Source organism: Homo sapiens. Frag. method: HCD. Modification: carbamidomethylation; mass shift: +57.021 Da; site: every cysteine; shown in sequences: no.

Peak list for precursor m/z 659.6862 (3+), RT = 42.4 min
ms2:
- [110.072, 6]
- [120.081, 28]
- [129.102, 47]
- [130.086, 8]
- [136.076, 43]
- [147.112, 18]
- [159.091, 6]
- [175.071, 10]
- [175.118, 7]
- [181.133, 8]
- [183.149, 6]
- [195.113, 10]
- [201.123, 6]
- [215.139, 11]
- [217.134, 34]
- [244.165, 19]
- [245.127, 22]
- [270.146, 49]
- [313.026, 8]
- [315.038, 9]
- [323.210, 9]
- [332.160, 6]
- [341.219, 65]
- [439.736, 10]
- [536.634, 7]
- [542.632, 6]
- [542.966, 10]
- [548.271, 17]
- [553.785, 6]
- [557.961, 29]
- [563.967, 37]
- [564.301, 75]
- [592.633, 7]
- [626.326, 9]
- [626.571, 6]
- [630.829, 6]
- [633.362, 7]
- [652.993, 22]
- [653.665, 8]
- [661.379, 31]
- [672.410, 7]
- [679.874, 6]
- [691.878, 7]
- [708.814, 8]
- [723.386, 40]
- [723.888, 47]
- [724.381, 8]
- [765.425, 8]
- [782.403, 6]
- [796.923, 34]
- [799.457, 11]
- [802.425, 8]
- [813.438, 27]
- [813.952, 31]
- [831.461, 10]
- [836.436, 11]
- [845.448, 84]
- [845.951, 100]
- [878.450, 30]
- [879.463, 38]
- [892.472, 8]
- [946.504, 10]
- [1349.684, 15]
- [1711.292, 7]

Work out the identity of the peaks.
147.112	y1
244.165	y2
341.219	y3
799.457	y7
946.504	y8
679.874	y12++
723.386	y13++
796.923	y14++
845.448	y15++
563.967	y15+++
175.071	b2
129.102	y1-H2O
130.086	y1-NH3
323.210	y3-H2O
836.436	y15-H2O++
270.146	b3-H2O
332.160	internal PFS
120.081	imm(F)
564.301	y15+++ isotope
723.888	y13++ isotope
845.951	y15++ isotope

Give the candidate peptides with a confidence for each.
SSLPFSVEALM(ox)SDKKPPK (confident)